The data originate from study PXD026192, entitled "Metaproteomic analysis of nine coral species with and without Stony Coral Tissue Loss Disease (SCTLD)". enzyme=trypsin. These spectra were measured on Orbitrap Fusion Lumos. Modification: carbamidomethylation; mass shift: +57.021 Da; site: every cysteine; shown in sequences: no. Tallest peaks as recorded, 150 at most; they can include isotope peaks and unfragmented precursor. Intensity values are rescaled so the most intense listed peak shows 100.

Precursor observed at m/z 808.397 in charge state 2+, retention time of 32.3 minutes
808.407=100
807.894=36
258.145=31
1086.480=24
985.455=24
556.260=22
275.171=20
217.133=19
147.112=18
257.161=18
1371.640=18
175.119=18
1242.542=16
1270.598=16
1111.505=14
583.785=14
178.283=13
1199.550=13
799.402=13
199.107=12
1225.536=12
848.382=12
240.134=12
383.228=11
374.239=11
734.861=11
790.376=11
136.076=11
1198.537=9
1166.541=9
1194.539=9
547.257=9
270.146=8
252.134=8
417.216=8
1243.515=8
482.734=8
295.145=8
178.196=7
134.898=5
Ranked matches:
1. FPTALTHNDNMVQK (99%)
Formula: C70H110N20O22S
Explained intensity: 55%
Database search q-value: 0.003
Stretches of unproven order: N8-N10
Assignments: 147.11 (y1), 199.11 (internal PT), 217.13 (a2), 252.13 (internal PTA-H2O), 257.16 (y2-H2O), 258.15 (y2-NH3), 270.15 (internal PTA), 275.17 (y2), 374.24 (y3), 383.23 (internal PTAL), 417.22 (b4), 547.26 (b10-H2O++), 556.26 (b10++), 734.86 (y13++), 799.40 (parent-H2O++), 848.38 (y7), 985.46 (y8), 1086.48 (y9), 1111.51 (b10), 1225.54 (b11-NH3), 1242.54 (b11), 1270.60 (y11), 1371.64 (y12)